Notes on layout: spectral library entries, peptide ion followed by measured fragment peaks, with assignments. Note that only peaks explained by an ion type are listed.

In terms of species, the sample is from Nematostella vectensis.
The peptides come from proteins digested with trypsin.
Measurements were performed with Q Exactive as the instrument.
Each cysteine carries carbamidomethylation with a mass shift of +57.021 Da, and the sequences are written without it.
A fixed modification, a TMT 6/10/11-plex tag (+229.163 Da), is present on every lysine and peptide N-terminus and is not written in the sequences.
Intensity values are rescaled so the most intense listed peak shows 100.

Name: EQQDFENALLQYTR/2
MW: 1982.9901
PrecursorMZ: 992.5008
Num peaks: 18
101.071 19 immonium Q
120.081 23 immonium F
136.075 36 immonium Y
158.092 13 y1-NH3
175.118 54 y1
230.169 100 cleaved tag
259.139 12 y2-NH3
331.216 34 a1
359.212 48 b1
487.270 23 b2
587.330 14 a3
615.329 14 b3
730.354 56 b4
978.536 12 y8
1006.462 15 b6
1120.509 18 b7
1191.541 41 b8
1254.643 26 y10
Reliability: secure, 99%

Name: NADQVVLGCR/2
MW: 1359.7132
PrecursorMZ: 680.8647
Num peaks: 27
112.087 18 immonium R-NH3
133.043 13 immonium C(cam)
158.092 17 y1-NH3
175.118 57 y1
218.059 16 int(GC)
230.170 100 cleaved tag
316.217 14 a1
318.122 21 y2-NH3
344.212 38 b1
375.143 34 y3-NH3
387.254 12 a2
392.170 16 y3
415.249 17 b2
488.227 21 y4-NH3
505.253 19 y4
530.276 90 b3
604.321 14 y5
658.334 66 b4
703.390 11 y6
729.408 14 a5
757.402 80 b5
831.448 92 y7
856.469 59 b6
946.474 21 y8
969.554 20 b7
1017.512 27 y9
1026.577 9 b8
Reliability: secure, 99%